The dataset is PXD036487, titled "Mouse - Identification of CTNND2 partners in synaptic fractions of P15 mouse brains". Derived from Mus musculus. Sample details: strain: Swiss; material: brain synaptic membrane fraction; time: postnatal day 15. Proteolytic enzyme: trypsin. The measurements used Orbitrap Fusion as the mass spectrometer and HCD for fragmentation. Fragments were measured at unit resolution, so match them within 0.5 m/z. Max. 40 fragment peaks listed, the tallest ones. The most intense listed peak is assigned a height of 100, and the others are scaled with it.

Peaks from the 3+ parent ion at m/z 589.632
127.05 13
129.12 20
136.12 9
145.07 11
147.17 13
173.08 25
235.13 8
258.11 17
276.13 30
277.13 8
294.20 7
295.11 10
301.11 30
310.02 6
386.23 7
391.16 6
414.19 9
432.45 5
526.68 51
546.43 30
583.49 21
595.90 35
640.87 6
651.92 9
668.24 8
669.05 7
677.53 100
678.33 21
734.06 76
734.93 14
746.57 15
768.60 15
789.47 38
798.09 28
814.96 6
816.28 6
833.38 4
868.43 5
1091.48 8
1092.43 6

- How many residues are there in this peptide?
  Residues: 15.

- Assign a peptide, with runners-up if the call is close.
  GDQLYVSEKEVKDEK - 99%

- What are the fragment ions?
    129.12 y1-H2O
  136.12 Imm-Y
  145.07 a2
  147.17 y1
  173.08 b2
  258.11 y2-H2O
  276.13 y2
  301.11 b3
  386.23 a4
  391.16 y3
  414.19 b4
  546.43 y9²⁺
  595.90 y10²⁺
  668.24 y11-H2O²⁺
  677.53 y11²⁺
  734.06 y12²⁺
  746.57 b13²⁺
  798.09 y13²⁺
  1091.48 y9
  1092.43 y9 13C

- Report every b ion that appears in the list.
  b2, b3, b4 and b13.

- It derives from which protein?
  Pleckstrin homology domain-containing family O member 1 (Plekho1, Q9JIY0), residues 49 to 63.

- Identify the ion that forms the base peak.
  The peak at m/z 677.53 comes from y11²⁺, that is, the last 11 residues (YVSEKEVKDEK), charge 2+.

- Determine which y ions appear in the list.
  y1, y2, y3, y9, y10, y11, y12 and y13.